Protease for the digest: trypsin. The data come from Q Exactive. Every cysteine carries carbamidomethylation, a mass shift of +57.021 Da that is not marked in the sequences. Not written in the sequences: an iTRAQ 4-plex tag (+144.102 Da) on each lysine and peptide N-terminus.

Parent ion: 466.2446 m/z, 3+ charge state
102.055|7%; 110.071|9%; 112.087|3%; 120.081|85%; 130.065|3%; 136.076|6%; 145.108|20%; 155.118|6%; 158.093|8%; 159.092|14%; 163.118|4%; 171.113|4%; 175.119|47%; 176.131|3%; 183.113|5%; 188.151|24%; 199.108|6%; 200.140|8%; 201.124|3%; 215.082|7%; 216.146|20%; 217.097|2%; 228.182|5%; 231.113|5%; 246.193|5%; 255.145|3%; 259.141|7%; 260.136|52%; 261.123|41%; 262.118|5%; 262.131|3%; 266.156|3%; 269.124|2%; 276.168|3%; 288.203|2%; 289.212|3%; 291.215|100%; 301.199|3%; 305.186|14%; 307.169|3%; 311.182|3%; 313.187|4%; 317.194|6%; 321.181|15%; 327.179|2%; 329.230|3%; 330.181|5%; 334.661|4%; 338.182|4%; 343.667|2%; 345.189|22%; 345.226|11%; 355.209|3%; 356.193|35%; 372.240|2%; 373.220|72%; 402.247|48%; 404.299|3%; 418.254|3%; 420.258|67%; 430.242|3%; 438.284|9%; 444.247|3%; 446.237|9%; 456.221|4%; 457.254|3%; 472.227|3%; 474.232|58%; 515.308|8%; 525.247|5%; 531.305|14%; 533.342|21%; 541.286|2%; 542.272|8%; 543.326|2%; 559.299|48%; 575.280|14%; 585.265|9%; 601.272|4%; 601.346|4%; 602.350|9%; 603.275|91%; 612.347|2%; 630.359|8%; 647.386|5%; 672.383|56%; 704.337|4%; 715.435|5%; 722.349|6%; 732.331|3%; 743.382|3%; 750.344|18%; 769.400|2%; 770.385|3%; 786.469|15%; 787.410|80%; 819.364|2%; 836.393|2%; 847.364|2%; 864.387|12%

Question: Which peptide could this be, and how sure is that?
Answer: AEEEFNIEK
Probability: 99%
Runners-up: none

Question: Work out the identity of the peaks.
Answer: {"y1": 291.22, "y2": 420.26, "y3": 533.34, "y4": 647.39, "b1": 216.15, "b2": 345.19, "b3": 474.23, "b4": 603.28, "b5": 750.34, "b6": 864.39, "y2-H2O": 402.25, "y4-NH3": 630.36, "b2-H2O": 327.18, "b3-H2O": 456.22, "b4-H2O": 585.27, "b5-H2O": 732.33, "b6-NH3": 847.36, "a1": 188.15, "a2": 317.19, "a3": 446.24, "a4": 575.28, "a5": 722.35, "a6": 836.39, "internal FN": 262.12, "imm(E)": 102.06, "imm(F)": 120.08, "whole tag": 145.11}